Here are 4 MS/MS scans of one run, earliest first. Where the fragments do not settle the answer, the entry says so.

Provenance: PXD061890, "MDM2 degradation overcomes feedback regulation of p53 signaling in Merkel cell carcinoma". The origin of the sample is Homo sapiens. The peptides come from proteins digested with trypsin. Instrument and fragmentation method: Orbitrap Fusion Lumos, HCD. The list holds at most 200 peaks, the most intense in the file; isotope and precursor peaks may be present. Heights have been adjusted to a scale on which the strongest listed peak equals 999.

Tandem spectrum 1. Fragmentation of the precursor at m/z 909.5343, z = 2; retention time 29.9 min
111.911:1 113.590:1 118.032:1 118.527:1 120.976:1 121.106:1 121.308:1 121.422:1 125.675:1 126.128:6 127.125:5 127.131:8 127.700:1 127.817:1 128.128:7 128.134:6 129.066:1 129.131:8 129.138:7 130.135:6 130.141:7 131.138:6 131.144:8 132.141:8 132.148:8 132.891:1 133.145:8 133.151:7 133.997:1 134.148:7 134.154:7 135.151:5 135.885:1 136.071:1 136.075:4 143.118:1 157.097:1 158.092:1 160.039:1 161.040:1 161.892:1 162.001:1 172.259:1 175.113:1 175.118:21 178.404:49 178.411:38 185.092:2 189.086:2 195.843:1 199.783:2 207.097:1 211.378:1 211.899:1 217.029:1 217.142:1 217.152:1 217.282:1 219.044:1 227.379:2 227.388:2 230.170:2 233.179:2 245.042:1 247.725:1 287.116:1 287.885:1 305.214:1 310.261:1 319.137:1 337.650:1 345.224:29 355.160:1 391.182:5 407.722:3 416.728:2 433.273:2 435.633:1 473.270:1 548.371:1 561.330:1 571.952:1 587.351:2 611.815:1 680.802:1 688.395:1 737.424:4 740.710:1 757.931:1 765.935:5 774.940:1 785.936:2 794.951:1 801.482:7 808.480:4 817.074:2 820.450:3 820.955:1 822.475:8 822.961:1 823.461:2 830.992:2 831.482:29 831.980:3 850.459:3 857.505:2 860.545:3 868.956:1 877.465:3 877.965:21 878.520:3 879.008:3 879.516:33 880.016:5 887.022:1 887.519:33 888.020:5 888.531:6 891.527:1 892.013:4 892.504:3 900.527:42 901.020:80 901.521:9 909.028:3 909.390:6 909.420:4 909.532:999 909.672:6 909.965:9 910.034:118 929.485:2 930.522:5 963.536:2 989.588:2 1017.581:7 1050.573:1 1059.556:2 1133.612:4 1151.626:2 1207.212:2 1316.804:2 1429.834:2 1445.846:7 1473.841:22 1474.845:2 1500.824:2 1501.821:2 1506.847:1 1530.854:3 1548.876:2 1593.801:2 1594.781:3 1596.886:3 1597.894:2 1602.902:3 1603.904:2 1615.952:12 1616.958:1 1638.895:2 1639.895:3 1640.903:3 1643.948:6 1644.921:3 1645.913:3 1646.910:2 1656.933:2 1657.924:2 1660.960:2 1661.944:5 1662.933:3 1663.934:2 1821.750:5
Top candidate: [TMTpro]-K[TMTpro]EELTLEGIR with a sodium ion in place of a proton (+21.982 Da) (unlocalised)
Conf.: 90%
Fragment matches: 126.128 is tag reporter; 127.125 is tag reporter; 127.131 is tag reporter; 128.128 is tag reporter; 128.134 is tag reporter; 129.131 is tag reporter; 129.138 is tag reporter; 130.135 is tag reporter; 130.141 is tag reporter; 131.138 is tag reporter; 131.144 is tag reporter; 132.141 is tag reporter; 132.148 is tag reporter; 133.145 is tag reporter; 133.151 is tag reporter; 134.148 is tag reporter; 134.154 is tag reporter; 135.151 is tag reporter; 158.092 is y1-NH3; 175.118 is y1; 305.214 is intact tag; 345.224 is y3; 587.351 is y5; 688.395 is y6; 737.424 is b7++; 765.935 is b8++; 801.482 is y7; 822.475 is b9++; 860.545 is a2; 900.527 is prec-H2O++; 901.020 is prec-NH3++; 901.521 is prec-NH3++ isotope; 909.532 is prec++; 910.034 is prec++ isotope; 930.522 is y8; 989.588 is a3; 1017.581 is b3; 1445.846 is a7; 1473.841 is b7; 1474.845 is b7 isotope; 1530.854 is b8; 1615.952 is a9; 1616.958 is a9 isotope; 1643.948 is b9

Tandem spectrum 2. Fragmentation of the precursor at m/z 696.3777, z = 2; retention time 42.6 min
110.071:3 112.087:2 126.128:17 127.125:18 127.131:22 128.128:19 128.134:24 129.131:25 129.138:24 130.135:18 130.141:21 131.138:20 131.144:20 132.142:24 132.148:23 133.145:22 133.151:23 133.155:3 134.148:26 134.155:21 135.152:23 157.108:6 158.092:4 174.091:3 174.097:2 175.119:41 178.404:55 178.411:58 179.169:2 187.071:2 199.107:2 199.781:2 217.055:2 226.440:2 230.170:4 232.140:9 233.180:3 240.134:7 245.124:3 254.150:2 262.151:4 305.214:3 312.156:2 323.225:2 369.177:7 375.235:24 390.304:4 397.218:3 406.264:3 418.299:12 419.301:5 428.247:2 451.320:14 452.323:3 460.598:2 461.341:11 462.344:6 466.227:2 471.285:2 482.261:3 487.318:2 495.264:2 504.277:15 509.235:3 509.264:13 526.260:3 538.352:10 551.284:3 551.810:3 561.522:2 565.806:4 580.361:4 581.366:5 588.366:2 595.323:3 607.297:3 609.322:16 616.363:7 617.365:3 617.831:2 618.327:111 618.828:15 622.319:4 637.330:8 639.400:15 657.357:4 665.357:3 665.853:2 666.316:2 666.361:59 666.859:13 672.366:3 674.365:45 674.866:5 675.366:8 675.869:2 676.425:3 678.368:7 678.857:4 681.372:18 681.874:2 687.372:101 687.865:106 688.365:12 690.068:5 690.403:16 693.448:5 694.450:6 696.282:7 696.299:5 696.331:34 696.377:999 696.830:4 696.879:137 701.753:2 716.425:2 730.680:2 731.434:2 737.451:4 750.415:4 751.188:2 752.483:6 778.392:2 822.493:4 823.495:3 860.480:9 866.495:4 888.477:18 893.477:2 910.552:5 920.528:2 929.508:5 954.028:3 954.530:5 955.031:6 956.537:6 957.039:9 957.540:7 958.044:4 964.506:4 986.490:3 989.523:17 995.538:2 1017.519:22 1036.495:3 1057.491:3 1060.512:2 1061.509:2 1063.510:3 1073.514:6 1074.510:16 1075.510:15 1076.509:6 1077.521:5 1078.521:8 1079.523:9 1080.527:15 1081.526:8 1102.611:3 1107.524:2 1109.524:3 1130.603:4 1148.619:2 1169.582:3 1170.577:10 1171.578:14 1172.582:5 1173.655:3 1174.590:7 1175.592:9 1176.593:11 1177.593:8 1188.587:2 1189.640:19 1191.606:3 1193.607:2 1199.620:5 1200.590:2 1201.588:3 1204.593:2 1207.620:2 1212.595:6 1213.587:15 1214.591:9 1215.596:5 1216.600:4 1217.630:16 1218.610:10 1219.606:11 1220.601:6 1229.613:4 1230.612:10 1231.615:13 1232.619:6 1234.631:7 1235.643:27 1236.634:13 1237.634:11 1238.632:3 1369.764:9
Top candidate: [TMTpro]-TALFEEISR with a sodium ion in place of a proton (+21.982 Da) (unlocalised)
Conf.: 90%
Fragment matches: 112.087 is immonium R-NH3; 126.128 is tag reporter; 127.125 is tag reporter; 127.131 is tag reporter; 128.128 is tag reporter; 128.134 is tag reporter; 129.131 is tag reporter; 129.138 is tag reporter; 130.135 is tag reporter; 130.141 is tag reporter; 131.138 is tag reporter; 131.144 is tag reporter; 132.142 is tag reporter; 132.148 is tag reporter; 133.145 is tag reporter; 133.151 is tag reporter; 133.155 is tag reporter; 134.148 is tag reporter; 134.155 is tag reporter; 135.152 is tag reporter; 157.108 is y1-H2O; 158.092 is y1-NH3; 175.119 is y1; 245.124 is y2-NH3; 262.151 is y2; 305.214 is intact tag; 375.235 is y3; 406.264 is b1; 504.277 is y4; 687.372 is prec-H2O++; 687.865 is prec-NH3++; 688.365 is prec-NH3++ isotope; 696.377 is prec++; 696.879 is prec++ isotope; 737.451 is b4; 860.480 is a5; 888.477 is b5; 986.490 is y8; 989.523 is a6; 1017.519 is b6; 1102.611 is a7; 1130.603 is b7; 1189.640 is a8; 1199.620 is b8-H2O; 1217.630 is b8

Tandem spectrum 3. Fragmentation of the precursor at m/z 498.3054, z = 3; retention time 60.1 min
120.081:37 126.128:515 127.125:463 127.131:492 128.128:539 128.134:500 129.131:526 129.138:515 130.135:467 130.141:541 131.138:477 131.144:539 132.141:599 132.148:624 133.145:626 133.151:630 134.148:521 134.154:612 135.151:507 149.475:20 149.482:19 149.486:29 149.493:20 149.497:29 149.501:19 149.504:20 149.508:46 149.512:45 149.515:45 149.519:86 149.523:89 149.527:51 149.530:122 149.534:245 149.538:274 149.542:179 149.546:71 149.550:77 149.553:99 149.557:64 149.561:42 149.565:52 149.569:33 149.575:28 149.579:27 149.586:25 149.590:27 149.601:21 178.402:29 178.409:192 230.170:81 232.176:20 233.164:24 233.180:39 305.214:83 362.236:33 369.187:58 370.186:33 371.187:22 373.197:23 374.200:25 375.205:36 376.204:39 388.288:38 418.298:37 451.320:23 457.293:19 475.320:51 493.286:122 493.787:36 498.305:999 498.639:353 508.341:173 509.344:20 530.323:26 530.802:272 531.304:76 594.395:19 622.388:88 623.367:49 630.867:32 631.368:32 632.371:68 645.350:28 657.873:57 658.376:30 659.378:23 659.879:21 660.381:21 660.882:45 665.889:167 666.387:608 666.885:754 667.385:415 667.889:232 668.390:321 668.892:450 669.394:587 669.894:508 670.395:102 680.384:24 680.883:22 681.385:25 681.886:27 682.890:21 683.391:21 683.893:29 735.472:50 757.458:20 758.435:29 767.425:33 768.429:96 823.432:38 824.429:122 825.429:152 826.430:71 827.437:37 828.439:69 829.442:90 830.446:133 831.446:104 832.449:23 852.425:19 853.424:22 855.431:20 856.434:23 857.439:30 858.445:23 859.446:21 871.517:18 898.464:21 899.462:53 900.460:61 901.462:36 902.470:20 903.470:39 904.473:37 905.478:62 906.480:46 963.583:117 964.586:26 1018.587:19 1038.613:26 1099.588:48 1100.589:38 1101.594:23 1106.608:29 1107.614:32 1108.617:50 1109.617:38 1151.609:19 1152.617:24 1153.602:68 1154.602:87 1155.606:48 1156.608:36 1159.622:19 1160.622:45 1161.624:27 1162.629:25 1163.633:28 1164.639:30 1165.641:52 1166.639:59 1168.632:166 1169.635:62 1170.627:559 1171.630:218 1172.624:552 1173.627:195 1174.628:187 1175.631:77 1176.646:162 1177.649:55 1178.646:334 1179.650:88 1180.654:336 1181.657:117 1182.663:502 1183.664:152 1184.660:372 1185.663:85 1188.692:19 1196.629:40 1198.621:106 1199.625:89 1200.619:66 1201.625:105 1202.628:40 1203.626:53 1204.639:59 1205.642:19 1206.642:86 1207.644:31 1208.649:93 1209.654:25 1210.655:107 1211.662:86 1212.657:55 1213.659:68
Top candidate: [TMTpro]-GLFIIDGK[TMTpro] with a sodium ion in place of a proton (+21.982 Da); the site is not settled
Conf.: 40%
Fragment matches: 120.081 is immonium F; 126.128 is tag reporter; 127.125 is tag reporter; 127.131 is tag reporter; 128.128 is tag reporter; 128.134 is tag reporter; 129.131 is tag reporter; 129.138 is tag reporter; 130.135 is tag reporter; 130.141 is tag reporter; 131.138 is tag reporter; 131.144 is tag reporter; 132.141 is tag reporter; 132.148 is tag reporter; 133.145 is tag reporter; 133.151 is tag reporter; 134.148 is tag reporter; 134.154 is tag reporter; 135.151 is tag reporter; 305.214 is intact tag; 362.236 is b1; 451.320 is y1; 475.320 is b2; 498.305 is prec+++; 498.639 is prec+++ isotope; 508.341 is y2; 509.344 is y2 isotope; 594.395 is a3; 622.388 is b3; 645.350 is y3; 735.472 is b4; 758.435 is y4; 871.517 is y5; 1018.587 is y6

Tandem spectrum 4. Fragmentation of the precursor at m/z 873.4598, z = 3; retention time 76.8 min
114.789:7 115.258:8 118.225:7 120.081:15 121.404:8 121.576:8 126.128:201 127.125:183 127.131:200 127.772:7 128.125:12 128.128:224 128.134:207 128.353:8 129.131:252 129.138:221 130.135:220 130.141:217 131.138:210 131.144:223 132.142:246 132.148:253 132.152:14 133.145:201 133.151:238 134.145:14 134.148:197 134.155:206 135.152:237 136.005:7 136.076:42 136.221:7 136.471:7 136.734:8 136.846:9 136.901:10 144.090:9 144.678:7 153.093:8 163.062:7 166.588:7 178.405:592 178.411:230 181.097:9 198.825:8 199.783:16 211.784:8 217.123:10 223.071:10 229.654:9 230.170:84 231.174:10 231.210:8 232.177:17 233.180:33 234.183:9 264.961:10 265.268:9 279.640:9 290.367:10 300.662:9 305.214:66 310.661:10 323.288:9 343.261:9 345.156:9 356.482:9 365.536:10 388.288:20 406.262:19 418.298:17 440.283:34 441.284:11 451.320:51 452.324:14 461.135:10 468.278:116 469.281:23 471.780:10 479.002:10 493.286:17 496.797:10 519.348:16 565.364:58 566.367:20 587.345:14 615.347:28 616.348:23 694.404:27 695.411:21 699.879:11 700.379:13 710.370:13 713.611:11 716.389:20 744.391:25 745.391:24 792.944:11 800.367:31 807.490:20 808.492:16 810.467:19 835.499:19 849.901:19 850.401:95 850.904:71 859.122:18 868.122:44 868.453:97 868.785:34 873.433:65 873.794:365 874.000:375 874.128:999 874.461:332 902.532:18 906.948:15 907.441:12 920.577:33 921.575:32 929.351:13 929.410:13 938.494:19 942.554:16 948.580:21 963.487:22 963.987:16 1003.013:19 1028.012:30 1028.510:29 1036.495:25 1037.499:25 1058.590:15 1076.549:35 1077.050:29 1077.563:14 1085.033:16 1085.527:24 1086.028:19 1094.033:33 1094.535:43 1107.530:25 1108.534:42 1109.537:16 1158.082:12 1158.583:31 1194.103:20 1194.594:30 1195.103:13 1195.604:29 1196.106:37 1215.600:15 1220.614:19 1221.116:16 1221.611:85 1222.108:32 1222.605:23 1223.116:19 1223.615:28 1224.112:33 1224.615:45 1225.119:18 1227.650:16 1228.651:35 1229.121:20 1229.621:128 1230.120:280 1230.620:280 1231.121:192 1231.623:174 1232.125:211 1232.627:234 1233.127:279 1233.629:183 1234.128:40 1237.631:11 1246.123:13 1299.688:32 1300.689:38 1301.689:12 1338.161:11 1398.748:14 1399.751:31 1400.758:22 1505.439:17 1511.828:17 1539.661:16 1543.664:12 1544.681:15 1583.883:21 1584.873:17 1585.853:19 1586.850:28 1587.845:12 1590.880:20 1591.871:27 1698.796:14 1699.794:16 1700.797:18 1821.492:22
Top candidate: [TMTpro]-YFEEYALVNQDILENK[TMTpro] + a sodium ion in place of a proton (+21.982 Da) (site open)
Conf.: 90%
Fragment matches: 120.081 is immonium F; 126.128 is tag reporter; 127.125 is tag reporter; 127.131 is tag reporter; 128.125 is tag reporter; 128.128 is tag reporter; 128.134 is tag reporter; 129.131 is tag reporter; 129.138 is tag reporter; 130.135 is tag reporter; 130.141 is tag reporter; 131.138 is tag reporter; 131.144 is tag reporter; 132.142 is tag reporter; 132.148 is tag reporter; 132.152 is tag reporter; 133.145 is tag reporter; 133.151 is tag reporter; 134.145 is tag reporter; 134.148 is tag reporter; 134.155 is tag reporter; 135.152 is tag reporter; 136.076 is immonium Y; 305.214 is intact tag; 440.283 is a1; 441.284 is a1 isotope; 451.320 is y1; 452.324 is y1 isotope; 468.278 is b1; 469.281 is b1 isotope; 565.364 is y2; 566.367 is y2 isotope; 587.345 is a2; 615.347 is b2; 616.348 is b2 isotope; 694.404 is y3; 695.411 is y3 isotope; 699.879 is y9++; 700.379 is y9++ isotope; 716.389 is a3; 744.391 is b3; 745.391 is b3 isotope; 807.490 is y4; 808.492 is y4 isotope; 920.577 is y5; 921.575 is y5 isotope; 1036.495 is b5; 1037.499 is b5 isotope; 1107.530 is b6; 1220.614 is b7; 1299.688 is y8; 1300.689 is y8 isotope; 1301.689 is y8 2nd isotope; 1398.748 is y9; 1511.828 is y10; 1698.796 is b11; 1699.794 is b11 isotope; 1700.797 is b11 2nd isotope